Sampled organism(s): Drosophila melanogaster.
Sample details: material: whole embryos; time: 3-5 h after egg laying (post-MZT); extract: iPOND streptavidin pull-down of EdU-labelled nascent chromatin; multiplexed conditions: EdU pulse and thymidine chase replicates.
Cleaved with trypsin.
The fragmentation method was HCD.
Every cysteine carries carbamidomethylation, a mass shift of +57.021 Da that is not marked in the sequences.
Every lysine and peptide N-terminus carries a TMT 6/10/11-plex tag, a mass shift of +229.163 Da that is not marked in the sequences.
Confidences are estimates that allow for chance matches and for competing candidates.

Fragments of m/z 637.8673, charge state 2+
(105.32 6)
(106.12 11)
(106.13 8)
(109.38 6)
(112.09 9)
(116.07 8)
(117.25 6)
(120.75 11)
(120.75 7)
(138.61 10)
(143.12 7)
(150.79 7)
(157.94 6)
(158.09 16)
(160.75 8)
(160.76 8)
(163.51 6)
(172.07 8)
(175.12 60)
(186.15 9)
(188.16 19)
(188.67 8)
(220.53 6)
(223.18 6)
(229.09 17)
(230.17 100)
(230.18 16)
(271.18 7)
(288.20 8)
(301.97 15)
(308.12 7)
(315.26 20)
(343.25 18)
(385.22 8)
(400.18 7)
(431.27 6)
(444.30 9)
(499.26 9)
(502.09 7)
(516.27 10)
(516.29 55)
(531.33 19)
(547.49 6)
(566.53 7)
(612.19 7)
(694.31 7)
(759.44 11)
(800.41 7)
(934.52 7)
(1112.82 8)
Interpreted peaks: imm. R-NH3 = 112.09; y1-NH3 = 158.09; y1 = 175.12; internal NGG = 229.09; whole tag = 230.17; y2-NH3 = 271.18; y2 = 288.20; a1 = 315.26; b1 = 343.25; y4-NH3 = 385.22; internal IDNG = 400.18; b2 = 444.30; y5-NH3 = 499.26; y5 = 516.29; b3 = 531.33; b5 = 759.44
Possible identities:
1) ITSIDNGGLR | 99%
PTMs: only the fixed ones; Calculated mass: 1273.7193 Da; Precursor error: +0.6 ppm; Explained intensity: 57%; Cleavages seen: 6 of 9; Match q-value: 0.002; From protein: Heat shock factor protein (Hsf, P22813); Protein's organism: Drosophila melanogaster; Observed mass: 1273.720 Da